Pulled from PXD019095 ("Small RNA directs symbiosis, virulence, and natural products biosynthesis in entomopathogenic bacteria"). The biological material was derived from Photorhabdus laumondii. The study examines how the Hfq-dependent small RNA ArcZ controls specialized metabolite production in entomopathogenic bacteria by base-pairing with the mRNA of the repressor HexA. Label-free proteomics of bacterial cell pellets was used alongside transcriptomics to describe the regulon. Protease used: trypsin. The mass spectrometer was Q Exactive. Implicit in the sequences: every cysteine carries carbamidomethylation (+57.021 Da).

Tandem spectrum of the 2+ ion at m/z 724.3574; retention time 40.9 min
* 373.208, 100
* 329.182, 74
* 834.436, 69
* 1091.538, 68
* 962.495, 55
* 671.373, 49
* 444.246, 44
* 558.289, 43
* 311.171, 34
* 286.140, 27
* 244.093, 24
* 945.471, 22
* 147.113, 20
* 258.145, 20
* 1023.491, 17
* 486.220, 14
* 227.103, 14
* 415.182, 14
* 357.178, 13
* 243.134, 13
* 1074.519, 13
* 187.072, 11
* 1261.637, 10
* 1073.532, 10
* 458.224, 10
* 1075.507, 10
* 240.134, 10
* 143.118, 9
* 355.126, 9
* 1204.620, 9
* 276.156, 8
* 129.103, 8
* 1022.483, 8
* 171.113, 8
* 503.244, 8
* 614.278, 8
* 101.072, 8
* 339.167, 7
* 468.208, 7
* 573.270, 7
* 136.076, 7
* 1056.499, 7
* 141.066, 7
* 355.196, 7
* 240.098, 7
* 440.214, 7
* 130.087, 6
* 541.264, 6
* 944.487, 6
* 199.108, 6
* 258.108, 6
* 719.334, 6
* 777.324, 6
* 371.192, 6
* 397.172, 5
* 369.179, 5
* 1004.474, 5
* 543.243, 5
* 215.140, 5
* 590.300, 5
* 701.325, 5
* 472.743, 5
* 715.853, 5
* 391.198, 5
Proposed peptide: AN[+0.9840]GLEQYLNAPEK
Assignment confidence: 98%
Calculated monoisotopic mass: 1446.6991 Da
Backbone bonds with an ion: 11 of 12
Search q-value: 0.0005
From protein: 7-cyano-7-deazaguanine synthase (queC, Q7N0M0)
Species: Photorhabdus laumondii
Measured neutral mass: 1446.700 Da
Order not fixed by the main ion series: A1-N2
Interpreted peaks:
mz,ion
147.113,y1
276.156,y2
373.208,y3
444.246,y4
558.289,y5
671.373,y6
834.436,y7
962.495,y8
1091.538,y9
1204.620,y10
1261.637,y11
187.072,b2
244.093,b3
357.178,b4
486.220,b5
614.278,b6
1004.474,b9
1075.507,b10
129.103,y1-H2O
130.087,y1-NH3
258.145,y2-H2O
355.196,y3-H2O
541.264,y5-NH3
944.487,y8-H2O
945.471,y8-NH3
472.743,y8-H2O++
1073.532,y9-H2O
1074.519,y9-NH3
339.167,b4-H2O
468.208,b5-H2O
329.182,a4
458.224,a5
143.118,int. GL-CO
171.113,int. GL
199.108,int. PE-CO
215.140,int. LE-CO
227.103,int. PE
240.098,int. EQ-H2O
243.134,int. LE
258.108,int. EQ
286.140,int. N[+0.9840]GL
371.192,int. LEQ
391.198,int. YLN
415.182,int. N[+0.9840]GLE
101.072,Imm-Q
136.076,Imm-Y